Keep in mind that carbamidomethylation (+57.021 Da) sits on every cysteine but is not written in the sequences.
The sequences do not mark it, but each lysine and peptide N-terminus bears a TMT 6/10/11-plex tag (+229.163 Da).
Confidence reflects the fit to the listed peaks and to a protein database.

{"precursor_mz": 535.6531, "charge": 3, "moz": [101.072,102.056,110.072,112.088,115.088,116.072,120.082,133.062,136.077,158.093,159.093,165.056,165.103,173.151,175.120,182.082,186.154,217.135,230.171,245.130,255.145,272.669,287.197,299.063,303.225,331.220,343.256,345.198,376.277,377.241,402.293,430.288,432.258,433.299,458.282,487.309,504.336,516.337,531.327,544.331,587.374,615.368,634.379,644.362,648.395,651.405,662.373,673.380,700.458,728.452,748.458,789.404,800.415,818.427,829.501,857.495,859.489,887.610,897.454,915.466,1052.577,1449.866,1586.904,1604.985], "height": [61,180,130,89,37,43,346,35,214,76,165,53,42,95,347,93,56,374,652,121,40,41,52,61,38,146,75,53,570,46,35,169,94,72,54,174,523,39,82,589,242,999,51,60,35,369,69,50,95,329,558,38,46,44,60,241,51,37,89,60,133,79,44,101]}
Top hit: TVNALEPFQK (confidence 99%)
PTMs: only the fixed ones
Chemical formula: C68[13C]8H123N15[15N]2O20
Explained intensity: 70%
Bond coverage: 9 of 9
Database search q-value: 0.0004
Protein match: ABC-type transporter, ATPase component: PAAT family (H16_A0475, Q0KEE6)
Precursor neutral mass: 1603.937 Da
Peak annotations:
101.072: imm(Q)
102.056: imm(E)
120.082: imm(F)
217.135: PF-CO internal
230.171: whole tag
245.130: PF internal
303.225: a1
331.220: b1
376.277: y1
402.293: a2
430.288: b2
487.309: y2-NH3
504.336: y2
516.337: a3
544.331: b3
587.374: a4
615.368: b4
634.379: y3-NH3
651.405: y3
700.458: a5
728.452: b5
748.458: y4
829.501: a6
857.495: b6
859.489: y5-H2O

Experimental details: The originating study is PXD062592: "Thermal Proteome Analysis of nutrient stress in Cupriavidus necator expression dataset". Species of origin: Cupriavidus necator H16. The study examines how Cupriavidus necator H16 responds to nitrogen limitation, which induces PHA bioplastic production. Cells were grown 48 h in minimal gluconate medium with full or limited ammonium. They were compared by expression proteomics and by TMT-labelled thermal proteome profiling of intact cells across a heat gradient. The sample: strain: H16; material: cells. The peptides result from digestion with trypsin. Note that the instrument was Q Exactive. Charge deconvolution was applied to those fragments whose charge was readable.